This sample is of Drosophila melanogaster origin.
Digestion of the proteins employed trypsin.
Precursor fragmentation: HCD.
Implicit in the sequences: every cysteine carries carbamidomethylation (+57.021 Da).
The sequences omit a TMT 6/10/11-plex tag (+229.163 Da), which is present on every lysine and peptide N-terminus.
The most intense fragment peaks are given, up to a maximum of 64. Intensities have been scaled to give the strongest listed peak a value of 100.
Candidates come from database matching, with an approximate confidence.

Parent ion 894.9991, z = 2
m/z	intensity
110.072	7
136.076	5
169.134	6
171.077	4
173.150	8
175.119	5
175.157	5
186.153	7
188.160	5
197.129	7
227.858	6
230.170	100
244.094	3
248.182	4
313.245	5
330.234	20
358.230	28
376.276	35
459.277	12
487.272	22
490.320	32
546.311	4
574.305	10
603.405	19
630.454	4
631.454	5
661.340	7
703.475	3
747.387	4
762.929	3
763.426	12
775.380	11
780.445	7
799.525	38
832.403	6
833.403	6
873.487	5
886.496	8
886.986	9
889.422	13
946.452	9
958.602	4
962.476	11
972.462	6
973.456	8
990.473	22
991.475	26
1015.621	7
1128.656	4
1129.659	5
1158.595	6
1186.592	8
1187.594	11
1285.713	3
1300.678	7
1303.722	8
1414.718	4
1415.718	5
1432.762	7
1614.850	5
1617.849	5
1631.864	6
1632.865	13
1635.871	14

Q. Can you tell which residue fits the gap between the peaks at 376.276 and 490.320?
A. Peak-to-peak difference 114.044; matches asparagine (N), residue mass 114.043.

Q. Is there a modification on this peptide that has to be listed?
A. The answer is no.

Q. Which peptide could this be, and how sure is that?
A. QESSNGGTPVINK - 99%

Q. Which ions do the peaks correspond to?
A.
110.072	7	?
136.076	5	?
169.134	6	internal-PV-CO
171.077	4	?
173.150	8	?
175.119	5	?
175.157	5	?
186.153	7	?
188.160	5	?
197.129	7	internal-PV
227.858	6	?
230.170	100	intact tag
244.094	3	?
248.182	4	?
313.245	5	?
330.234	20	a(1)
358.230	28	b(1)
376.276	35	y(1)
459.277	12	a(2)
487.272	22	b(2)
490.320	32	y(2)
546.311	4	a(3)
574.305	10	b(3)
603.405	19	y(3)
630.454	4	?
631.454	5	?
661.340	7	b(4)
703.475	3	?
747.387	4	a(5)
762.929	3	?
763.426	12	?
775.380	11	b(5)
780.445	7	?
799.525	38	y(5)
832.403	6	b(6)
833.403	6	b(6) 13C
873.487	5	?
886.496	8	?
886.986	9	?
889.422	13	b(7)
946.452	9	?
958.602	4	?
962.476	11	a(8)
972.462	6	b(8)-H2O
973.456	8	?
990.473	22	b(8)
991.475	26	b(8) 13C
1015.621	7	?
1128.656	4	y(9)
1129.659	5	?
1158.595	6	a(10)
1186.592	8	b(10)
1187.594	11	b(10) 13C
1285.713	3	?
1300.678	7	?
1303.722	8	?
1414.718	4	?
1415.718	5	?
1432.762	7	?
1614.850	5	?
1617.849	5	?
1631.864	6	?
1632.865	13	?
1635.871	14	?

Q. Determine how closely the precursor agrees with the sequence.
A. Using the theoretical m/z of 894.9964, one obtains an error of +3.0 ppm.

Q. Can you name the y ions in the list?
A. y1, y2, y3, y5 and y9.

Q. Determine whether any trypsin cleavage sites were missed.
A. Zero.

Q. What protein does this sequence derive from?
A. Microtubule-associated protein Jupiter (Jupiter, Q9I7K0), residues 183 to 195 (other genes whose proteins hold it: 1).